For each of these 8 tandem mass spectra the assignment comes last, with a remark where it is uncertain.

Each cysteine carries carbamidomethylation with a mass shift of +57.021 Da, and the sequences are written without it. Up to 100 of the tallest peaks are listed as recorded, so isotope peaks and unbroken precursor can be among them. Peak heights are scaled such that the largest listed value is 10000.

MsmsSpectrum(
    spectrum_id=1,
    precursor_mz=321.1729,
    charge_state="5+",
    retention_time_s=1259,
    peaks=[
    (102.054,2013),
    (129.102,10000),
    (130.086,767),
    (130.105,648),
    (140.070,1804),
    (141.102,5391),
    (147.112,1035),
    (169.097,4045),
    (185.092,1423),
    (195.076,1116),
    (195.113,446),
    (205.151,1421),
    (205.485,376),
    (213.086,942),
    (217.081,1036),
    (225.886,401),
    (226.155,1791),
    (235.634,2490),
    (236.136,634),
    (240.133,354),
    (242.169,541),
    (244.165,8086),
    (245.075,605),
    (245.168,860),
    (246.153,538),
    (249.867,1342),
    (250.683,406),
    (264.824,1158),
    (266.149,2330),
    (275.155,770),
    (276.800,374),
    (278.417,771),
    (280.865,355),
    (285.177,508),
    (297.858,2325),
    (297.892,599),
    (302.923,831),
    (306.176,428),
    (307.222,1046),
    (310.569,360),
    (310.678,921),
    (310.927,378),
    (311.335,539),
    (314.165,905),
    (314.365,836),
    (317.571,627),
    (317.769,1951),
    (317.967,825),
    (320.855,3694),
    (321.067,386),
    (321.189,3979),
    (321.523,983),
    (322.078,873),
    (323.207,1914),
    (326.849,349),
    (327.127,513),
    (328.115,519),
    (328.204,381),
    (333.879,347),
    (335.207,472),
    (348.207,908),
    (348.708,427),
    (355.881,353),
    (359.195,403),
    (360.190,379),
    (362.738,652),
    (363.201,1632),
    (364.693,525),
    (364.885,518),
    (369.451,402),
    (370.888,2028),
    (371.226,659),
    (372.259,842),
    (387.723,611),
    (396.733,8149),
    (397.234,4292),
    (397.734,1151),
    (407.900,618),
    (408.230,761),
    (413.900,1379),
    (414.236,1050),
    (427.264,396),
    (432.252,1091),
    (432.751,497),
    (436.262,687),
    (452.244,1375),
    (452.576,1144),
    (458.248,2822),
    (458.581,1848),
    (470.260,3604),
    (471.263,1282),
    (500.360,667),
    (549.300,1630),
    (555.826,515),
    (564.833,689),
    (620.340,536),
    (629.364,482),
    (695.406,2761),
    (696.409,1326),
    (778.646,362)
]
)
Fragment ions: y(1) +K = 147.112, y(2) +P = 244.165, y(3) +K = 372.259, y(4)(2+) +K = 250.683, y(5)(2+) +L = 307.222, y(5)(3+) = 205.151, y(7)(2+) +EE = 436.262, y(8)(3+) +K = 333.879, y(9)(2+) +E = 564.833, y(11)(3+) +DE = 458.248, y(1)-H2O = 129.102, y(1)-NH3 = 130.086, y(2)-H2O = 226.155, y(4)-NH3(2+) = 242.169, y(6)-H2O(2+) = 362.738, y(7)-H2O(2+) = 427.264, y(9)-H2O(2+) = 555.826, b(2)-NH3 = 213.086, b(3)-H2O = 327.127, b(3)-NH3 = 328.115, parent-H2O(5+) = 317.571, parent-NH3(5+) = 317.769, internal-ELK = 371.226, imm E = 102.054, y(1)-H2O isotope = 130.105, y(5)(3+) isotope = 205.485, y(2) isotope = 245.168, y(11)(3+) isotope = 458.581
Possible sequences:
  QTDEEKEELKKPK [firm]

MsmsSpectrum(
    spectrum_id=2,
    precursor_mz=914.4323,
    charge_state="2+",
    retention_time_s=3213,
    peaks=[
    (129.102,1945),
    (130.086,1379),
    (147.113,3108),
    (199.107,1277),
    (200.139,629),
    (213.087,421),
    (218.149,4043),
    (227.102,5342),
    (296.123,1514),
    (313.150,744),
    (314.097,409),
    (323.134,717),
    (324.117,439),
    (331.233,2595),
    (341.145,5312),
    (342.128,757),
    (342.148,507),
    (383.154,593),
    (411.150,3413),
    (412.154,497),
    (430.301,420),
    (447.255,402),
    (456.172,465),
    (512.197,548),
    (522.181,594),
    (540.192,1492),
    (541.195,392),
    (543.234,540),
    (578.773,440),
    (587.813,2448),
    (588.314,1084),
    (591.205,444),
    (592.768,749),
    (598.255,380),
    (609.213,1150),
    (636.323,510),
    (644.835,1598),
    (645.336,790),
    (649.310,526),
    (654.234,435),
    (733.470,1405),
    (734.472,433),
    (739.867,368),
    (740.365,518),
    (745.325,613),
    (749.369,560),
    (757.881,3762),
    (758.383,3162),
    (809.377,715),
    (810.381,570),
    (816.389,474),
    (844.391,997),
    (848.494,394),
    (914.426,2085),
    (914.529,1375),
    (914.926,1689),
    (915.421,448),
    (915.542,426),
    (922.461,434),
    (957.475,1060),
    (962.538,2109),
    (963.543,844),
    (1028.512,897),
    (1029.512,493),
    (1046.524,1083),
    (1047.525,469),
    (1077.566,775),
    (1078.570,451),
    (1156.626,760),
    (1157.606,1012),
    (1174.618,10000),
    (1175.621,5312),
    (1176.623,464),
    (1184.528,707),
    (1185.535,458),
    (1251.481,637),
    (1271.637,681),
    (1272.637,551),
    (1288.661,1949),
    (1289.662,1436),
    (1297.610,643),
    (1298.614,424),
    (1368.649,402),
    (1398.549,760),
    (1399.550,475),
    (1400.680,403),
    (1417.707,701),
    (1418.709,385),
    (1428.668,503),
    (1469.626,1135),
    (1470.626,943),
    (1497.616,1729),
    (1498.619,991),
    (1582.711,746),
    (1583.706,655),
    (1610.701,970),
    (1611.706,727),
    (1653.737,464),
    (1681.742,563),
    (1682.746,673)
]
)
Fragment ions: y(1) +K = 147.113, y(2) +A = 218.149, y(3) +L = 331.233, y(4) +V = 430.301, y(6) +RF = 733.470, y(7) +D = 848.494, y(8) +N = 962.538, y(9) +D = 1077.566, y(10) +P = 1174.618, y(10)(2+) = 587.813, y(11) +N = 1288.661, y(11)(2+) = 644.835, y(12) +E = 1417.707, y(13)(2+) +P = 757.881, b(3) +(-17.03)-QSD = 314.097, b(4) +P = 411.150, b(5) +E = 540.192, b(6) +N = 654.234, b(11) = 1251.481, b(12) +F = 1398.549, b(13) +V = 1497.616, b(14) +L = 1610.701, b(15) +A = 1681.742, y(1)-H2O = 129.102, y(1)-NH3 = 130.086, y(2)-H2O = 200.139, y(11)-NH3 = 1271.637, y(11)-NH3(2+) = 636.323, y(12)-NH3 = 1400.680, y(13)-NH3(2+) = 749.369, b(5)-H2O = 522.181, a(4) = 383.154, a(5) = 512.197, a(13) = 1469.626, a(14) = 1582.711, a(15) = 1653.737, parent(2+) = 914.426, internal-PE-CO = 199.107, internal-DP = 213.087, internal-PE = 227.102, internal-PEN-H2O = 323.134, internal-DPE-H2O = 324.117, internal-PEN = 341.145, internal-DPE = 342.128, internal-DPEN = 456.172, internal-PDNDR = 598.255, internal-PDNDRF = 745.325, internal-PEN isotope = 342.148, b(4) isotope = 412.154, b(5) isotope = 541.195, y(10)(2+) isotope = 588.314, y(11)(2+) isotope = 645.336, y(6) isotope = 734.472, y(13)(2+) isotope = 758.383, parent(2+) isotope = 914.926, parent(2+) 2nd isotope = 915.421, y(8) isotope = 963.543, y(9) isotope = 1078.570, y(10) isotope = 1175.621, y(10) 2nd isotope = 1176.623, y(11)-NH3 isotope = 1272.637, y(11) isotope = 1289.662, b(12) isotope = 1399.550, y(12) isotope = 1418.709, a(13) isotope = 1470.626, b(13) isotope = 1498.619, a(14) isotope = 1583.706, b(14) isotope = 1611.706, b(15) isotope = 1682.746
Possible sequences:
  (-17.03)-QSDPENPDNDRFVLAK [firm]

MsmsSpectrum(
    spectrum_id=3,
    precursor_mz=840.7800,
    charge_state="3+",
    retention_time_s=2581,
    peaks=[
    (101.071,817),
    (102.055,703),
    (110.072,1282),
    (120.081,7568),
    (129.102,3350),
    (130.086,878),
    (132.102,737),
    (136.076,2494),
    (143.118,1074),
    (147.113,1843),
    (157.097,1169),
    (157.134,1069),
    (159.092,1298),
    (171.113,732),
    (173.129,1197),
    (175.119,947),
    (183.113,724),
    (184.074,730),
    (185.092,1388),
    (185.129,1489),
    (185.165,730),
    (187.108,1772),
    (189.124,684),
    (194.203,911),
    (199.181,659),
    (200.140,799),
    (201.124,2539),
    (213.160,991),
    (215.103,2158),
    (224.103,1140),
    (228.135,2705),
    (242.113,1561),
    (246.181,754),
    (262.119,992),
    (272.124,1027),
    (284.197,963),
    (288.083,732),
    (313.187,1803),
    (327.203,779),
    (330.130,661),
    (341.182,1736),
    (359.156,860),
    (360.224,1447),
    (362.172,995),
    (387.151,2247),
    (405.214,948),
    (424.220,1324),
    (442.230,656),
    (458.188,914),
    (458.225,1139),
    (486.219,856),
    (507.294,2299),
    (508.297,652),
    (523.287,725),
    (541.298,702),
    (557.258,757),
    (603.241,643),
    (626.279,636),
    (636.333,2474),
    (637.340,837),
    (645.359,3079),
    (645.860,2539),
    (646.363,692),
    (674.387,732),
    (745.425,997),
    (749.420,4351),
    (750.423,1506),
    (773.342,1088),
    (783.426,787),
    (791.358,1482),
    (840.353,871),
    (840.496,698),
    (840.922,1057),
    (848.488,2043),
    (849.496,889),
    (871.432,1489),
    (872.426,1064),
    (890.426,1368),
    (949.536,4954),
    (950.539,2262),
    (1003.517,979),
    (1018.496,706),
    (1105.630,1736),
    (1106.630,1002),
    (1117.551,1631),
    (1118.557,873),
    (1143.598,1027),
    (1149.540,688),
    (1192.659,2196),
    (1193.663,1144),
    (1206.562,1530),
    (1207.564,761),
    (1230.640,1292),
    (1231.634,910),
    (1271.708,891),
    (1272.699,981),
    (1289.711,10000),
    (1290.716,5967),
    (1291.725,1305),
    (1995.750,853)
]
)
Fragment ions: y(1) +K = 147.113, y(2) +V = 246.181, y(3) +N = 360.224, y(4) +F = 507.294, y(5) +E = 636.333, y(6) +L = 749.420, y(7) +V = 848.488, y(8) +T = 949.536, y(10) +GV = 1105.630, y(11) +S = 1192.659, y(12) +P = 1289.711, y(12)(2+) = 645.359, b(2) +VD = 215.103, b(3) +D = 330.130, b(4) +G = 387.151, b(5) +V = 486.219, b(6) +A = 557.258, b(8) +SF = 791.358, b(9) +V = 890.426, b(10) +L = 1003.517, b(11) +N = 1117.551, b(12) +L = 1230.640, y(1)-H2O = 129.102, y(1)-NH3 = 130.086, y(12)-H2O = 1271.708, b(7)-H2O = 626.279, b(8)-H2O = 773.342, a(2) = 187.108, a(4) = 359.156, a(5) = 458.225, internal-VA-CO = 143.118, internal-GV = 157.097, internal-VA = 171.113, internal-VT-CO = 173.129, internal-VT-H2O = 183.113, internal-PS = 185.092, internal-VL-CO = 185.165, internal-LN-CO = 200.140, internal-VT = 201.124, internal-VL = 213.160, internal-PSG-H2O = 224.103, internal-LN = 228.135, internal-PSG = 242.113, internal-FN = 262.119, internal-DGV = 272.124, internal-DDG = 288.083, internal-VLN = 327.203, internal-PSGV = 341.182, internal-VASF = 405.214, internal-PSGVT = 442.230, internal-PSGVTV = 541.298, imm E = 102.055, imm F = 120.081, y(4) isotope = 508.297, y(5) isotope = 637.340, y(12)(2+) isotope = 645.860, y(12)(2+) 2nd isotope = 646.363, y(6) isotope = 750.423, y(7) isotope = 849.496, y(8) isotope = 950.539, y(10) isotope = 1106.630, b(11) isotope = 1118.557, y(11) isotope = 1193.663, b(12) isotope = 1231.634, y(12) isotope = 1290.716, y(12) 2nd isotope = 1291.725
Possible sequences:
  VDDGVASFVLNLPSGVTVLEFNVK as its M+1 isotope [good]

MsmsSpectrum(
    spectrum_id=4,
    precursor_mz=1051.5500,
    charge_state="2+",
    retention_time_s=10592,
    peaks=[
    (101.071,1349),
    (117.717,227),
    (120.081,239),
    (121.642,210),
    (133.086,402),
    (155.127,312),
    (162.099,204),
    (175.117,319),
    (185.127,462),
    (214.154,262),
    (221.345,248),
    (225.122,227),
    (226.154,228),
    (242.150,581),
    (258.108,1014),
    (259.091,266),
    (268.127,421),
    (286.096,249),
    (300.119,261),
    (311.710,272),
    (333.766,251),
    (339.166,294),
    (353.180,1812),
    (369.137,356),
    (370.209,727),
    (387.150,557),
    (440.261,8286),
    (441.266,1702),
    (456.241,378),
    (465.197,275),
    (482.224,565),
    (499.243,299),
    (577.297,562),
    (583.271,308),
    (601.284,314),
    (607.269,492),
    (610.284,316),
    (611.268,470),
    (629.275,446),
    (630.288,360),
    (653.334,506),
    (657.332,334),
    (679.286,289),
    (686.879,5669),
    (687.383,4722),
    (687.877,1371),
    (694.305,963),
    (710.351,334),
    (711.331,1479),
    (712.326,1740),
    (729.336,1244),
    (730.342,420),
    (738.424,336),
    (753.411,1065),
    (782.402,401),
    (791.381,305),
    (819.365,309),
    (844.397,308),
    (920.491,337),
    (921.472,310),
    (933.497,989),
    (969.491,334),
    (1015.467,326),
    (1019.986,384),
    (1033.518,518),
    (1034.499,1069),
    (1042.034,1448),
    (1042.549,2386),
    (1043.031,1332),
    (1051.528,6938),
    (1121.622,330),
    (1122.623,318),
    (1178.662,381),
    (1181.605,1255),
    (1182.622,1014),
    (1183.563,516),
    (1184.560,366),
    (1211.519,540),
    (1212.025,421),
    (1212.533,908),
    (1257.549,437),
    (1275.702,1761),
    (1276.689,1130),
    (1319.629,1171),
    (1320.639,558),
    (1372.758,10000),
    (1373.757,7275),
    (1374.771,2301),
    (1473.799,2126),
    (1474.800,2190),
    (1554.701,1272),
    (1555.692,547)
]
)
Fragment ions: y(1) +R = 175.117, y(4) +PPA = 440.261, y(7) +EAL = 753.411, y(11) = 1121.622, y(12) +G = 1178.662, y(13) +P = 1275.702, y(14) +P = 1372.758, y(14)(2+) = 686.879, y(15) +T = 1473.799, b(2) +QL = 242.150, b(3) +Q = 370.209, b(4) +E = 499.243, b(6) +ET = 729.336, y(18)-H2O(2+) = 921.472, b(2)-NH3 = 225.122, b(3)-NH3 = 353.180, b(4)-NH3 = 482.224, b(5)-H2O = 610.284, b(5)-NH3 = 611.268, b(6)-H2O = 711.331, b(6)-NH3 = 712.326, a(1) = 101.071, a(2) = 214.154, parent-H2O(2+) = 1042.034, parent-NH3(2+) = 1042.549, internal-AL = 185.127, internal-QE = 258.108, internal-EE = 259.091, internal-QEE-H2O = 369.137, internal-QEE = 387.150, y(4) isotope = 441.266, y(14)(2+) isotope = 687.383, b(6) isotope = 730.342, y(11) isotope = 1122.623, y(14) isotope = 1373.757, y(14) 2nd isotope = 1374.771, y(15) isotope = 1474.800
Possible sequences:
  QLQEETPPGGPLTEALPPAR as its M+1 isotope [good]

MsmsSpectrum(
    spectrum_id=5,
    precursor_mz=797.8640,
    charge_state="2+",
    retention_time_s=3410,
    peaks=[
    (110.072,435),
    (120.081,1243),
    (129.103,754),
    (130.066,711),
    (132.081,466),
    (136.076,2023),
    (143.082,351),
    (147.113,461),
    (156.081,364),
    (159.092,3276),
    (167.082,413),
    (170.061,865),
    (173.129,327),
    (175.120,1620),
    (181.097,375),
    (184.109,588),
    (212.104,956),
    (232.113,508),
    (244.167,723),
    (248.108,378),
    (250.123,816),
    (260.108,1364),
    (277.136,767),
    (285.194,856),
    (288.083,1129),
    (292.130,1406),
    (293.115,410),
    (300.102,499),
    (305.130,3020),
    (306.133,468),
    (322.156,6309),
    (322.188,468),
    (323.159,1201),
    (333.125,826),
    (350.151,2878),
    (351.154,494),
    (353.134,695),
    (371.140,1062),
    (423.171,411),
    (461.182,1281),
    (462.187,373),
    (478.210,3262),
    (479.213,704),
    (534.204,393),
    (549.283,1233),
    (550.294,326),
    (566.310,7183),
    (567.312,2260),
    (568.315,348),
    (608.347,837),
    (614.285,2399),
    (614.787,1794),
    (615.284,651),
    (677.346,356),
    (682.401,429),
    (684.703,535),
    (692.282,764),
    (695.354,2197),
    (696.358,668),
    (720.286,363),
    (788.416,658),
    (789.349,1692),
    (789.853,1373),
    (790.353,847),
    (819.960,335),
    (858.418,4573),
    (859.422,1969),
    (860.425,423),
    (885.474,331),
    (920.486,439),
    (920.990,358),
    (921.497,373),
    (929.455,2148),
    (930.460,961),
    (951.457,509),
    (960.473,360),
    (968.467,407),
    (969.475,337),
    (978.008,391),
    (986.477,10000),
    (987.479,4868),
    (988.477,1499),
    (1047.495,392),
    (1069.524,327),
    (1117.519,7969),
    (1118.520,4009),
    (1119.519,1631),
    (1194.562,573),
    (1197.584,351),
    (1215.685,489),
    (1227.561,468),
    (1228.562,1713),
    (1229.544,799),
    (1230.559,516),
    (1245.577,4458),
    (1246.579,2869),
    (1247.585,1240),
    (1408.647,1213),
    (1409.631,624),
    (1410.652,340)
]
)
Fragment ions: y(1) +R = 175.120, y(2) +F = 322.188, y(4) +PF = 566.310, y(5) +Q(+0.98) = 695.354, y(6) +Y = 858.418, y(7) +A = 929.455, y(8) +G = 986.477, y(9) +M = 1117.519, y(10) +Q = 1245.577, y(11) +Y = 1408.647, b(2) +WY = 350.151, b(3) +Q = 478.210, y(4)-NH3 = 549.283, b(3)-NH3 = 461.182, b(6)-NH3 = 720.286, a(2) = 322.156, parent-NH3(2+) = 789.349, internal-QM-CO = 232.113, internal-QM = 260.108, internal-YQ = 292.130, internal-YQ(+0.98) = 293.115, internal-YQM = 423.171, imm F = 120.081, imm Y = 136.076, imm W = 159.092, a(2) isotope = 323.159, b(2) isotope = 351.154, b(3)-NH3 isotope = 462.187, b(3) isotope = 479.213, y(4) isotope = 567.312, y(4) 2nd isotope = 568.315, y(5) isotope = 696.358, parent-NH3(2+) isotope = 789.853, parent-NH3(2+) 2nd isotope = 790.353, y(6) isotope = 859.422, y(6) 2nd isotope = 860.425, y(7) isotope = 930.460, y(8) isotope = 987.479, y(8) 2nd isotope = 988.477, y(9) isotope = 1118.520, y(9) 2nd isotope = 1119.519, y(10) isotope = 1246.579, y(10) 2nd isotope = 1247.585
Possible sequences:
  WYQMGAYQ(+0.98)PFFR [firm]

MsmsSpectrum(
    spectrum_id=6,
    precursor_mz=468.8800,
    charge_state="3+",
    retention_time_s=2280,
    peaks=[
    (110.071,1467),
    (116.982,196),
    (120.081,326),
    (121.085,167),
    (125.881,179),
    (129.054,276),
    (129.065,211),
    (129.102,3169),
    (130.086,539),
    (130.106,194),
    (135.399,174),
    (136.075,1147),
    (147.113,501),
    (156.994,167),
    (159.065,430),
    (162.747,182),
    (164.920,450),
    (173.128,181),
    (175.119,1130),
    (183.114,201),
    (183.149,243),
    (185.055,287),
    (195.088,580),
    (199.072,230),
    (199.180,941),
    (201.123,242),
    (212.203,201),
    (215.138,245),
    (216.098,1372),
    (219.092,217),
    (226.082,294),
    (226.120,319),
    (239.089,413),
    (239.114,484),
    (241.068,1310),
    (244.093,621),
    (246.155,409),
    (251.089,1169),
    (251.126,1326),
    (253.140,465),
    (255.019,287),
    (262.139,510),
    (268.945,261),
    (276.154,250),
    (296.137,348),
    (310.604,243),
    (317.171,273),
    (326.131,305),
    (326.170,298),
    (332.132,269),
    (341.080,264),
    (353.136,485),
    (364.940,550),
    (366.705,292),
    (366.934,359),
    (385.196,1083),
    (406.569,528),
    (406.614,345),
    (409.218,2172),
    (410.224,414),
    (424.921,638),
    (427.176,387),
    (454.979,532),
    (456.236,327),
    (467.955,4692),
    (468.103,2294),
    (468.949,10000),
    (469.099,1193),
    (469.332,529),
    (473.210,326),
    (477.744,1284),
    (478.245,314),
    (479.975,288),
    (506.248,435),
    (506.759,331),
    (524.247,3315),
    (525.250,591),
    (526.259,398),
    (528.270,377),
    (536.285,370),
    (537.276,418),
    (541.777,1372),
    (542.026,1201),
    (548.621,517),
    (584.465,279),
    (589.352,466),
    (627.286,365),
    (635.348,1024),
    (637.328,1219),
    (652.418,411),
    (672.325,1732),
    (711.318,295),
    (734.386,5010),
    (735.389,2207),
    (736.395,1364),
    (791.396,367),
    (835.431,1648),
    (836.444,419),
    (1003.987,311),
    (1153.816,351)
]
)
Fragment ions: y(1) +R = 175.119, y(2) +A = 246.155, y(3) +Y = 409.218, y(4) +D = 524.247, y(5) +L = 637.328, y(6) +P = 734.386, y(7) +T = 835.431, b(2) +NE = 244.093, y(8)-H2O(2+) = 477.744, y(9)-H2O(2+) = 506.248, b(2)-H2O = 226.082, a(2) = 216.098, internal-GHT = 296.137, internal-MGH = 326.131, internal-PLD = 326.170, internal-MGHT = 427.176, imm H = 110.071, imm Y = 136.075, y(3) isotope = 410.224, y(8)-H2O(2+) isotope = 478.245, y(4) isotope = 525.250, y(4) 2nd isotope = 526.259, y(6) isotope = 735.389, y(6) 2nd isotope = 736.395
Possible sequences:
  NEMGHTPLDYAR as its M+1 isotope [fair]
  N(+0.98)EMGHTPLDYAR [speculative]
A deamidated peptide is hard to tell from a heavier isotope of the unmodified one.

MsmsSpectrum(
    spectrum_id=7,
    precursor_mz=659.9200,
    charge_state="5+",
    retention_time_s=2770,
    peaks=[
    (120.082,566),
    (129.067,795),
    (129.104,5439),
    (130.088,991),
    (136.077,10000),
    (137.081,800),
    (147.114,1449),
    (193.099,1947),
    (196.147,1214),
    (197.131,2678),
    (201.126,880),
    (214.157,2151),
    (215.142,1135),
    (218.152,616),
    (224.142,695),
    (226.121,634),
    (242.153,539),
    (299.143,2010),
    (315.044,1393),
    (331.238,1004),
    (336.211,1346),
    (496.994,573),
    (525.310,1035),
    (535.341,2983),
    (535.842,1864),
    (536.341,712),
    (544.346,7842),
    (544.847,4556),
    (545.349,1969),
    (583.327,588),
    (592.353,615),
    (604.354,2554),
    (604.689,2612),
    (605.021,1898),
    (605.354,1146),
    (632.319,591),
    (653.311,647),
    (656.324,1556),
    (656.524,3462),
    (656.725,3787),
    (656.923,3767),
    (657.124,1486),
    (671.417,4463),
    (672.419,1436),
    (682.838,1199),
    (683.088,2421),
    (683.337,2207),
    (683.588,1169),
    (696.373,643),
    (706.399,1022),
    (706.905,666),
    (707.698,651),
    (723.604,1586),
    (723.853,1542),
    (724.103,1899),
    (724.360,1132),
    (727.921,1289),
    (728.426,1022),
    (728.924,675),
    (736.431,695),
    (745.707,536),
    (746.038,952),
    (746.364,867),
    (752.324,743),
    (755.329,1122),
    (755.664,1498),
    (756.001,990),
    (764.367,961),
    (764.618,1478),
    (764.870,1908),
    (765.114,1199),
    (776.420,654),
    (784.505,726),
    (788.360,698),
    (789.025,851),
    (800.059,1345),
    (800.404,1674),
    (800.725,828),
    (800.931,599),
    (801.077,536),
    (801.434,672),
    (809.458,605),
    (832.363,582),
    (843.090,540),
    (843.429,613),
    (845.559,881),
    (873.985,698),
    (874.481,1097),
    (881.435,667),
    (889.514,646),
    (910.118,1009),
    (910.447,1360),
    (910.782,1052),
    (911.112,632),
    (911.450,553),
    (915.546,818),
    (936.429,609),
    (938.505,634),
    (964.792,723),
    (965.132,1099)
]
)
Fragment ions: y(1) +K = 147.114, y(2) +A = 218.152, y(3) +I = 331.238, y(6) +PKD = 671.417, y(6)(2+) = 336.211, y(7) +L = 784.505, y(8) +M = 915.546, y(14)(2+) = 873.985, y(15)(2+) +E = 938.505, y(18)(3+) +DDE = 745.707, y(19)(3+) +Y = 800.059, y(22)(3+) +SDK = 910.118, b(2) +QI = 242.153, y(1)-H2O = 129.104, y(1)-NH3 = 130.088, y(2)-NH3 = 201.126, b(2)-H2O = 224.142, a(2) = 214.157, parent-H2O(5+) = 656.324, parent-NH3(5+) = 656.524, internal-PKDIA = 525.310, imm F = 120.082, imm Y = 136.077, imm Y isotope = 137.081, parent-NH3(5+) isotope = 656.725, parent-NH3(5+) 2nd isotope = 656.923, parent-NH3(5+) 3rd isotope = 657.124, y(6) isotope = 672.419, y(18)(3+) isotope = 746.038, y(14)(2+) isotope = 874.481, y(22)(3+) isotope = 910.447, y(22)(3+) 2nd isotope = 910.782, y(22)(3+) 3rd isotope = 911.112
Possible sequences:
  QIYYSDKYDDEEFEYRHVMLPKDIAK [good]

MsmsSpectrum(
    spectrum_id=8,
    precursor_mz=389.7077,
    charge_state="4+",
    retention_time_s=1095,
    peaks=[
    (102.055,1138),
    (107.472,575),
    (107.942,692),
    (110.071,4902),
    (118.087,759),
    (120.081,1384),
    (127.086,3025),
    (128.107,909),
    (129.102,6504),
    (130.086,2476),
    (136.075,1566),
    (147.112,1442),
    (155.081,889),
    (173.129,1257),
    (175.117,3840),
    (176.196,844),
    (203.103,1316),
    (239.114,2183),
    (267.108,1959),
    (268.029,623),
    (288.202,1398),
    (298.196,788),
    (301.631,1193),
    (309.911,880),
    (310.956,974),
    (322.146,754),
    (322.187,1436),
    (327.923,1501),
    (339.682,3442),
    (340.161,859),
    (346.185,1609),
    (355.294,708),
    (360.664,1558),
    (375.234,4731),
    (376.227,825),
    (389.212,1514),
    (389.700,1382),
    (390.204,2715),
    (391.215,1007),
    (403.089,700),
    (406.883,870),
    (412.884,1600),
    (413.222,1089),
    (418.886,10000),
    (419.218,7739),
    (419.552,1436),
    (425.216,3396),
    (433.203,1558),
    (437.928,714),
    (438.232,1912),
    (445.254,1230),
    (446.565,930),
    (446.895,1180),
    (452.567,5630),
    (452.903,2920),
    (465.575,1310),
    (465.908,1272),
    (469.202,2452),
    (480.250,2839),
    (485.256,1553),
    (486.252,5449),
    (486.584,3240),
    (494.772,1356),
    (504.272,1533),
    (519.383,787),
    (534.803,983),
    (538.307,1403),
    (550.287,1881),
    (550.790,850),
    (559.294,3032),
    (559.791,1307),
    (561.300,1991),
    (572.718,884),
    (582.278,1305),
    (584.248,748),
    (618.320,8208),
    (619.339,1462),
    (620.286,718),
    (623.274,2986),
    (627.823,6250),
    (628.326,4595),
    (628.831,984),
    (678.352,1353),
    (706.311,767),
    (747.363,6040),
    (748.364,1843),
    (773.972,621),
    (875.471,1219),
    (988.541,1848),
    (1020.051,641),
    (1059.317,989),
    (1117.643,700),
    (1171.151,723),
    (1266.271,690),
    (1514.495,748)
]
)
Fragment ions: y(1) +R = 175.117, y(2) +I = 288.202, y(3) +S = 375.234, y(4) +E = 504.272, y(5) +G = 561.300, y(6) +G = 618.320, y(7) +E = 747.363, y(8) +K = 875.471, y(8)(2+) = 438.232, y(9) +L = 988.541, y(9)(2+) = 494.772, y(10)(2+) +E = 559.294, y(11)(2+) +H = 627.823, y(11)(3+) = 418.886, y(12)(2+) +T = 678.352, y(12)(3+) = 452.567, y(13)(3+) +T = 486.252, y(10)-H2O(2+) = 550.287, b(11)-H2O(2+) = 582.278, a(2) = 173.129, internal-TT = 203.103, internal-TH = 239.114, internal-HE = 267.108, internal-TTH = 340.161, internal-TTHE = 469.202, imm E = 102.055, imm H = 110.071, y(11)(3+) isotope = 419.218, y(11)(3+) 2nd isotope = 419.552, y(12)(3+) isotope = 452.903, y(13)(3+) isotope = 486.584, y(10)-H2O(2+) isotope = 550.790, y(10)(2+) isotope = 559.791, y(11)(2+) isotope = 628.326, y(11)(2+) 2nd isotope = 628.831, y(7) isotope = 748.364
Possible sequences:
  VTTHELKEGGESIR [firm]

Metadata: Taxon: Homo sapiens. Peptides were generated by digestion with trypsin. MS2 fragmentation method: HCD.